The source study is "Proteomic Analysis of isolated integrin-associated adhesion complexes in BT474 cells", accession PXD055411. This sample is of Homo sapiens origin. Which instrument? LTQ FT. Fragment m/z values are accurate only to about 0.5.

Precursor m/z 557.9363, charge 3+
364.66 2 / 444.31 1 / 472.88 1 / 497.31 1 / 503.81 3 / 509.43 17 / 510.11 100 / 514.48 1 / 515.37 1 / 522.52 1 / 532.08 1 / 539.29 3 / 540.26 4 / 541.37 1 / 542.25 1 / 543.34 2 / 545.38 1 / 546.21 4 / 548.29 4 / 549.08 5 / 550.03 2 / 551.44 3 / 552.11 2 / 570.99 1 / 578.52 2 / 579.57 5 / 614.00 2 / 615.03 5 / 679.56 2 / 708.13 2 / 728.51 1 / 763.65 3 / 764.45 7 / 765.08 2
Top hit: GSP[Oxidation]GEAGRP[Oxidation]GEAGLP[Oxidation]GAK[Oxidation] (high)
Calculated mass: 1670.7860 Da; Mass error: +0.6 ppm; Intensity explained: 62%; Backbone bonds with an ion: 5 of 17; Organism: Homo sapiens
Ions assigned: 510.11 (y16+++); 578.52 (b13++); 579.57 (y12++); 615.03 (y13++); 708.13 (y15++); 764.45 (y16++)